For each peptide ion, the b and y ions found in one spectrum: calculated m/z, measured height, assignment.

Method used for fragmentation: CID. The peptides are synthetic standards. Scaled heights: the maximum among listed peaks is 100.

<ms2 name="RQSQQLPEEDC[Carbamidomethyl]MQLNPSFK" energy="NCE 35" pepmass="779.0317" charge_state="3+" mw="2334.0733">
<masses>285.167 294.181 314.662 353.200 371.204 372.199 381.213 417.229 478.266 482.750 484.251 500.258 548.773 562.765 592.309 606.286 620.278 628.316 684.800 686.302 705.393 741.400 749.321 751.822 797.847 815.851 833.452 838.453 854.389 872.393 918.419 929.415 964.492 967.496 977.941 982.448 1021.457 1025.964 1094.991 1096.538 1124.523 1211.565 1239.550 1368.592 1371.596 1497.635 1502.636 1594.688</masses>
<heights>1 3 2 1 3 1 2 2 49 2 1 2 2 2 28 3 1 8 3 11 18 36 1 17 42 25 12 1 7 48 1 100 7 3 5 1 8 1 16 9 3 1 3 1 1 1 1 4</heights>
<label>"b2+" "y2+" "b5++" "y6++" "b6++" "b3+" "y3+" "y7++" "y4+" "y8++" "b8++" "b4+" "b9++" "y9++" "y5+" "b10++" "y10++" "b5+" "y11++" "b11++" "y6+" "b6+" "y12++" "b12++" "y13++" "b13++" "y7+" "b7+" "y14++" "b14++" "y15++" "b15++" "y8+" "b8+" "b16++" "y16++" "b17++" "y17++" "b18++" "b9+" "y9+" "b10+" "y10+" "y11+" "b11+" "y12+" "b12+" "y13+"</label>
</ms2>

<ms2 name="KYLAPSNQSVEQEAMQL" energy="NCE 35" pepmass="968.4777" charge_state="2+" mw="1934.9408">
<masses>292.166 391.201 405.250 462.238 476.287 495.256 573.340 591.281 609.312 660.372 719.339 737.862 774.414 848.382 902.473 902.930 947.450</masses>
<heights>2 13 19 9 100 1 6 8 2 5 17 7 23 33 33 33 10</heights>
<label>"b2+" "y3+" "b3+" "y4+" "b4+" "b9++" "b5+" "y5+" "b11++" "b6+" "y6+" "b13++" "b7+" "y7+" "b8+" "b16++" "y8+"</label>
</ms2>

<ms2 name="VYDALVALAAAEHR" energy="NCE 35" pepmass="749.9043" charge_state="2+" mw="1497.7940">
<masses>263.139 312.178 378.166 384.212 419.730 441.220 449.203 469.264 512.258 525.806 561.325 562.287 583.295 618.838 654.332 661.356 700.370 732.393 767.416 838.453 845.477 916.514 937.521 987.551 1050.605 1058.588 1121.643 1187.631 1236.670 1324.690 1399.733</masses>
<heights>1 16 8 1 1 12 7 3 27 3 10 24 56 15 70 15 7 19 48 100 15 17 62 16 14 4 3 2 5 5 1</heights>
<label>"b2+" "y2+" "b3+" "y7++" "y8++" "y3+" "b4+" "y9++" "y4+" "y10++" "y11++" "b5+" "y5+" "y12++" "y6+" "b6+" "y13++" "b7+" "y7+" "y8+" "b8+" "b9+" "y9+" "b10+" "y10+" "b11+" "y11+" "b12+" "y12+" "b13+" "y13+"</label>
</ms2>

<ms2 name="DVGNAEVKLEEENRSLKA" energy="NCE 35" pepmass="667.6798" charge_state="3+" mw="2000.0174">
<masses>215.103 218.150 272.124 331.234 344.709 386.167 407.209 409.230 418.266 457.204 473.751 528.272 538.273 574.367 586.247 592.793 594.815 657.315 658.862 685.315 688.410 708.396 714.336 772.918 792.387 808.436 813.410 817.453 835.903 865.458 892.445 893.968 926.494 943.503 946.495 956.492 1055.537 1075.538 1184.579 1188.622 1313.622 1316.717 1415.785 1427.665 1583.766</masses>
<heights>5 1 1 1 3 1 1 1 1 3 3 1 1 1 2 1 4 1 5 2 2 10 1 21 2 28 1 2 2 16 11 100 1 1 2 2 1 1 1 1 1 1 1 1 1</heights>
<label>"b2+" "y2+" "b3+" "y3+" "y6++" "b4+" "b8++" "y7++" "y4+" "b5+" "y8++" "b10++" "y9++" "y5+" "b6+" "b11++" "y10++" "b12++" "y11++" "b7+" "y6+" "y12++" "b13++" "y13++" "b14++" "y14++" "b8+" "y7+" "b15++" "y15++" "b16++" "y16++" "b9+" "y17++" "y8+" "b17++" "b10+" "y9+" "b11+" "y10+" "b12+" "y11+" "y12+" "b13+" "b14+"</label>
</ms2>

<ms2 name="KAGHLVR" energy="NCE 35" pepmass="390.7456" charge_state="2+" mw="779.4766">
<masses>175.119 200.139 254.156 257.161 262.669 274.187 291.180 326.698 387.271 394.220 507.304 524.330 581.352 606.372 652.389</masses>
<heights>20 5 1 2 10 9 15 35 1 1 3 11 62 14 100</heights>
<label>"y1+" "b2+" "b5++" "b3+" "y4++" "y2+" "y5++" "y6++" "y3+" "b4+" "b5+" "y4+" "y5+" "b6+" "y6+"</label>
</ms2>

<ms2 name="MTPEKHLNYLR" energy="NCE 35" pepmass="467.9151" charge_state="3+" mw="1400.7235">
<masses>175.119 226.137 233.095 283.158 288.203 294.147 330.148 339.700 362.676 408.230 419.218 451.266 459.191 472.277 476.239 536.799 557.771 565.309 585.325 587.286 614.313 635.849 678.393 724.345 815.452 837.429 943.547 1072.590 1169.643</masses>
<heights>2 1 9 1 1 1 2 2 1 4 1 4 18 1 1 2 1 3 100 3 4 11 1 1 2 1 1 1 1</heights>
<label>"y1+" "y3++" "b2+" "y4++" "y2+" "b5++" "b3+" "y5++" "b6++" "y6++" "b7++" "y3+" "b4+" "y7++" "b8++" "y8++" "b9++" "y4+" "y9++" "b5+" "b10++" "y10++" "y5+" "b6+" "y6+" "b7+" "y7+" "y8+" "y9+"</label>
</ms2>

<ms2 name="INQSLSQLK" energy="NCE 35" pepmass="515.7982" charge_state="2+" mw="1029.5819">
<masses>147.113 228.134 238.147 260.197 338.205 356.193 388.255 402.235 443.225 459.256 475.287 556.309 588.372 643.341 675.404 771.400 803.462 884.484 917.505</masses>
<heights>2 30 1 10 2 17 9 20 8 22 49 4 35 2 78 4 100 9 22</heights>
<label>"y1+" "b2+" "y4++" "y2+" "y6++" "b3+" "y3+" "y7++" "b4+" "y8++" "y4+" "b5+" "y5+" "b6+" "y6+" "b7+" "y7+" "b8+" "y8+"</label>
</ms2>

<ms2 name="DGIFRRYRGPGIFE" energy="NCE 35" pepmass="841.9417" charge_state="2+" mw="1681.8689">
<masses>286.140 295.129 388.208 408.213 433.208 465.234 532.791 561.302 562.287 589.309 619.309 625.841 638.339 699.375 745.410 768.415 784.428 908.474 938.473 1064.575 1094.574 1121.596 1218.649 1250.675 1275.671 1388.755 1397.744 1510.828 1535.823 1567.849</masses>
<heights>1 1 1 1 1 1 3 1 1 3 4 1 1 3 5 48 100 1 3 2 3 1 1 1 1 1 1 1 1 1</heights>
<label>"b3+" "y2+" "y7++" "y3+" "b4+" "y4+" "b8++" "b9++" "y5+" "b5+" "y6+" "y10++" "b11++" "y11++" "b6+" "b13++" "y13++" "b7+" "y8+" "b8+" "y9+" "b9+" "b10+" "y10+" "b11+" "b12+" "y11+" "y12+" "b13+" "y13+"</label>
</ms2>